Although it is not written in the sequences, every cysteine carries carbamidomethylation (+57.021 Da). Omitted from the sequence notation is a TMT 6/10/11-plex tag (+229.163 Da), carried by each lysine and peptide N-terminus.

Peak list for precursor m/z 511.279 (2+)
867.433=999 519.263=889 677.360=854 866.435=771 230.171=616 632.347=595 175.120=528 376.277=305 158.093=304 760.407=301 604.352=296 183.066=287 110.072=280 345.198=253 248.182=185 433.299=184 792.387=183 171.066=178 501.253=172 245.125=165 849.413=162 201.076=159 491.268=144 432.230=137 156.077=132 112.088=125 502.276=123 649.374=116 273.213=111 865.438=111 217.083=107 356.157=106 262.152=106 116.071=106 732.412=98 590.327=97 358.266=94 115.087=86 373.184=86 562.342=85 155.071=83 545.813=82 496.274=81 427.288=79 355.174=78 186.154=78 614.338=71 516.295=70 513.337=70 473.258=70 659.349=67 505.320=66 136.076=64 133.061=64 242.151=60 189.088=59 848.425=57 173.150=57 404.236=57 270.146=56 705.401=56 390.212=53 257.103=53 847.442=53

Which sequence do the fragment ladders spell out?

Precursor at m/z 511.279 and 2+, hence neutral mass 1020.543 Da.

y series, read from the C-terminus, starting from water plus a proton (19.018):
y1 175.120: +156.102 = R
y2 262.152: +87.032 = S
y3 390.212: +128.060 = Q
y5 590.327: +200.115 = a mass that would fit L/I + S, or T + V
y6 677.360: +87.033 = S
The gap from the last y ion to the whole peptide (MH+) is 344.19, which corresponds to tentatively D, after taking off the terminal +229.16

The b series is read from the N-terminus and starts from a proton (1.007):
b1 345.198: +344.191 = tentatively D, after taking off the terminal +229.16
b2 432.230: +87.032 = S
b3 519.263: +87.033 = S
b4 632.347: +113.084 = L/I
b5 760.407: +128.060 = Q
b6 847.442: +87.035 = S
Final b -> MH+ less water: 156.10 = R

That gives {344.191}SSLQSR; these steps do not settle the rest. I and L are not distinguished.

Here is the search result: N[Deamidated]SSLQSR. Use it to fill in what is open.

Gap 344.191 -> [TMT6plex]-N[Deamidated] (344.190)
Calculated mass 1020.540 Da; observed 1020.543 Da.

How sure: 0.99
Peak assignments: 175.120 is y1, 262.152 is y2, 390.212 is y3, 590.327 is y5, 677.360 is y6, 345.198 is b1, 432.230 is b2, 519.263 is b3, 632.347 is b4, 760.407 is b5, 847.442 is b6, 158.093 is y1-NH3, 245.125 is y2-NH3, 373.184 is y3-NH3, 659.349 is y6-H2O, 501.253 is b3-H2O, 614.338 is b4-H2O, 404.236 is a2, 491.268 is a3, 604.352 is a4, 732.412 is a5, 502.276 is precursor-H2O++, 242.151 is int LQ, 112.088 is imm R-NH3, 230.171 is cleaved tag